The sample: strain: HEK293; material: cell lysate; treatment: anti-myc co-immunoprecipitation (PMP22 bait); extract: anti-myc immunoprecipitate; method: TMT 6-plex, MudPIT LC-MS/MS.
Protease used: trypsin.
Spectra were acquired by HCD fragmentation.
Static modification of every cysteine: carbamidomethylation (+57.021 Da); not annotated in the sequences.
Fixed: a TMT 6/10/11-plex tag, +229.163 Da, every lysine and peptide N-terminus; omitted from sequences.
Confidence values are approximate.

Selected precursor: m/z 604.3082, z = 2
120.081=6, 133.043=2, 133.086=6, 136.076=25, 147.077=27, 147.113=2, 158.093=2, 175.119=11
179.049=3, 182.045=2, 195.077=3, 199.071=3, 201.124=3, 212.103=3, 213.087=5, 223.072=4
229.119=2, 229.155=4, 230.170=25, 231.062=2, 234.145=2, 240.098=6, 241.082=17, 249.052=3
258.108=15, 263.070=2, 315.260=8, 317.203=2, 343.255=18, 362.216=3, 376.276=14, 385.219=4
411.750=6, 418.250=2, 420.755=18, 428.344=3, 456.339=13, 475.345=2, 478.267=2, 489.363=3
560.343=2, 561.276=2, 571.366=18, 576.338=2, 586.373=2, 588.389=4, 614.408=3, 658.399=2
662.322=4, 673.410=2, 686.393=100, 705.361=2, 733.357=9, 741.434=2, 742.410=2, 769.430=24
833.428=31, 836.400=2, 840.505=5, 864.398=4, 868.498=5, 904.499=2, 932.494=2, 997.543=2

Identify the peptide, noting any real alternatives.
IIDDM(ox)VEQ
Estimated confidence: 99%

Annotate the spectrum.
b4: 686.39
b5: 833.43
y1: 147.08
intact tag: 230.17
b5-CH4SO: 769.43
b3: 571.37
b1: 343.26
y2-H2O: 258.11
b2: 456.34
a1: 315.26
b6-CH4SO: 868.50
int(ID-CO): 201.12
a2: 428.34
b6: 932.49
a6: 904.50
int(DD): 231.06
int(ID): 229.12
b7-CH4SO: 997.54
int(DM(ox)): 263.07
a4: 658.40

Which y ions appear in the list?
y1.

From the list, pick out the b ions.
b1, b2, b3, b4, b5 and b6.

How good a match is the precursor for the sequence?
Using the theoretical m/z of 604.3075, one obtains an error of +1.1 ppm.

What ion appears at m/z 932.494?
The peak at m/z 932.494 is the ion b6, which here means the first 6 residues (IIDDMV), charge 1+.